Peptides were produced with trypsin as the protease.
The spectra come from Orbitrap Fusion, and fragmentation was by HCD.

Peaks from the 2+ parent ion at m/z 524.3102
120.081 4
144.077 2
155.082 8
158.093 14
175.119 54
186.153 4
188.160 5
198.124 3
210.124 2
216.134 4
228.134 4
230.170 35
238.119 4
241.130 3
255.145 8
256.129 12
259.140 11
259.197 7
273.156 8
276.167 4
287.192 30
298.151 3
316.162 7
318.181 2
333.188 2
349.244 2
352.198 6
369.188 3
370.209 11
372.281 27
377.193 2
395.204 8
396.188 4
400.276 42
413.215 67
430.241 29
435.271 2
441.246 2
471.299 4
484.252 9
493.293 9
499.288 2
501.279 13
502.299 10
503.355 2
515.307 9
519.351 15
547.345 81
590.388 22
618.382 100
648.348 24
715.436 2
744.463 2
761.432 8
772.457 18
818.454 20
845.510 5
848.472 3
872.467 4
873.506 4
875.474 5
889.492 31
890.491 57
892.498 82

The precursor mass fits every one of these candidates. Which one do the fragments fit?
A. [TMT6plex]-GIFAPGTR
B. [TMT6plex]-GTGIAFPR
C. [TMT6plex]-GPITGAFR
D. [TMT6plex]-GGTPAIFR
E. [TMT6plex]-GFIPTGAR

A, that is, [TMT6plex]-GIFAPGTR. Counting the matched b and y ions gives 14 for A, 4 for B, 4 for C, 5 for D and 6 for E.

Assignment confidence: confident
Matched peaks: 120.08 Imm-F; 155.08 int PG; 158.09 y1-NH3; 175.12 y1; 230.17 cleaved tag; 238.12 int PGT-H2O; 256.13 int PGT; 259.14 y2-NH3; 259.20 a1; 276.17 y2; 287.19 b1; 316.16 y3-NH3; 333.19 y3; 372.28 a2; 400.28 b2; 413.22 y4-NH3; 430.24 y4; 484.25 y5-NH3; 501.28 y5; 515.31 parent-H2O 2+; 519.35 a3; 547.35 b3; 590.39 a4; 618.38 b4; 648.35 y6; 715.44 b5; 744.46 a6; 761.43 y7; 772.46 b6; 845.51 a7; 873.51 b7